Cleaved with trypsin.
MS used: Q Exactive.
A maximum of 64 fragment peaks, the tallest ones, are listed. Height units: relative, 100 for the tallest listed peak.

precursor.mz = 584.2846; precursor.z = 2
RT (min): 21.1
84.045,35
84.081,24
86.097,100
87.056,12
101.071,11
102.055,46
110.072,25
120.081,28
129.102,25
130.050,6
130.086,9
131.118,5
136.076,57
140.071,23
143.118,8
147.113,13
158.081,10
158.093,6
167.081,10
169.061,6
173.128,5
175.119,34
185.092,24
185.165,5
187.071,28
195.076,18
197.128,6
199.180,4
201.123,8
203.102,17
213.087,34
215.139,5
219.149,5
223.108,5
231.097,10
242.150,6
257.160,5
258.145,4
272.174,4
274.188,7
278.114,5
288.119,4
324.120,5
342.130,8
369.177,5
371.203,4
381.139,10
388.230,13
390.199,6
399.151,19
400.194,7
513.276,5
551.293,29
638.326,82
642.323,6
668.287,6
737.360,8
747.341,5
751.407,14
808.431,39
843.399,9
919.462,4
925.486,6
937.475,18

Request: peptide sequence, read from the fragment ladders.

Precursor at m/z 584.2846 and 2+, hence neutral mass 1166.555 Da.

y ladder as read from the C-terminus, with water plus a proton (19.018) as the base:
y1 175.119: +156.101 = R
y2 274.188: +99.069 = V
y3 388.230: +114.042 = N
y4 551.293: +163.063 = Y
y5 638.326: +87.033 = S
y6 751.407: +113.081 = L/I
y7 808.431: +57.024 = G
y8 937.475: +129.044 = E
How far from the last y ion to MH+? 230.09 = a mass that would fit E + T

These singly charged ions give only part of the sequence: [gap 230.09]EGLSYNVR. Read L as L or I.

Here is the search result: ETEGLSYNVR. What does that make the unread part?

ET accounts for the 230.09 gap (calc. 230.090).
Total: 1166.557 Da calculated, 1166.555 Da from the precursor.

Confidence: 99%
Peaks accounted for:
84.045,immonium E-H2O
86.097,immonium L/I
87.056,immonium N
102.055,a1
136.076,immonium Y
158.093,y1-NH3
169.061,int(EG-H2O)
173.128,int(LS-CO)
175.119,y1
187.071,int(EG)
201.123,int(LS)
203.102,a2
213.087,b2-H2O
231.097,b2
257.160,y2-NH3
258.145,int(GLS)
274.188,y2
278.114,int(YN)
288.119,int(TEG)
342.130,b3-H2O
371.203,y3-NH3
388.230,y3
399.151,b4-H2O
551.293,y4
638.326,y5
751.407,y6
808.431,y7
919.462,y8-H2O
937.475,y8